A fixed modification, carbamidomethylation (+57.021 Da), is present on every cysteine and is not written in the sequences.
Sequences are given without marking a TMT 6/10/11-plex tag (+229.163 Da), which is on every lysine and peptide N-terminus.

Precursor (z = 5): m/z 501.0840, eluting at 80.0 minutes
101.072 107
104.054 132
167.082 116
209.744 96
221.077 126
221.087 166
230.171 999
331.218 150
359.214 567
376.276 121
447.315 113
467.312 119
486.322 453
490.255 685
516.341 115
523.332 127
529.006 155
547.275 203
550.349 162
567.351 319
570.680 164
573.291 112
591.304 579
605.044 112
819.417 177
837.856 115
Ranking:
1. EMTLDQKS(ph)PEKAK: confident
Modifications: phosphorylation on S8; Molecular formula: C95[13C]16H190N21[15N]4O34PS; Theoretical neutral mass: 2500.3784 Da; Intensity explained: 71%; Backbone bonds with an ion: 7 of 12; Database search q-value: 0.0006; From protein: Microtubule-associated protein 1A (Map1a, Q9QYR6)
Fragment annotation: 101.072 = immonium Q | 104.054 = immonium M | 230.171 = tag ion | 331.218 = a1 | 359.214 = b1 | 376.276 = y1 | 447.315 = y2 | 467.312 = y4++ | 486.322 = internal QK | 490.255 = b2 | 550.349 = y6-H3PO4++ | 573.291 = b3-H2O | 591.304 = b3 | 819.417 = b5

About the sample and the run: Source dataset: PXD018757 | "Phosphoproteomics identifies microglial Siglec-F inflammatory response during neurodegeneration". The analysed material came from Mus musculus. Experimental condition: method: TMT labelled, phosphopeptide enrichment, LC-MS/MS. Proteolytic enzyme: trypsin. The data were collected using HCD fragmentation.